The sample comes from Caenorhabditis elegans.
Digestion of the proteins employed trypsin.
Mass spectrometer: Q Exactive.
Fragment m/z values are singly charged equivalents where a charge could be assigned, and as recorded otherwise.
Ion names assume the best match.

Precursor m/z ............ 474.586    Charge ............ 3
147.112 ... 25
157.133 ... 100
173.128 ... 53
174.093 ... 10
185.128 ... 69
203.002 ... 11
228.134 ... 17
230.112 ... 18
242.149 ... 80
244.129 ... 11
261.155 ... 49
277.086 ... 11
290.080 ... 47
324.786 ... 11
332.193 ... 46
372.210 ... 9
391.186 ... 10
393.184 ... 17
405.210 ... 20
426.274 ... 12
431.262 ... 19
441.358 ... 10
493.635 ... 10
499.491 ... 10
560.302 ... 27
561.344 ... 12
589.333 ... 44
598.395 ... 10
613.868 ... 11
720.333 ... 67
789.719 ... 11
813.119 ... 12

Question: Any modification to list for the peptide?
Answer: Yes. Mods: carbamidomethylation on C7.

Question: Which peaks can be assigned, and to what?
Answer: 147.112 (y1), 157.133 (a2), 185.128 (b2), 242.149 (int. IQ), 244.129 (y2-NH3), 261.155 (y2), 290.080 (int. C[+57.0215]E), 332.193 (y3), 405.210 (int. IQY), 426.274 (b4), 431.262 (y4), 560.302 (y5), 589.333 (b5), 720.333 (y6)

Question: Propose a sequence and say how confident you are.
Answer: AIIQYLC[+57.0215]EVANK 99%

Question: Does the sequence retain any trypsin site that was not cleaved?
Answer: No site was missed.

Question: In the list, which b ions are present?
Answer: b2, b4 and b5.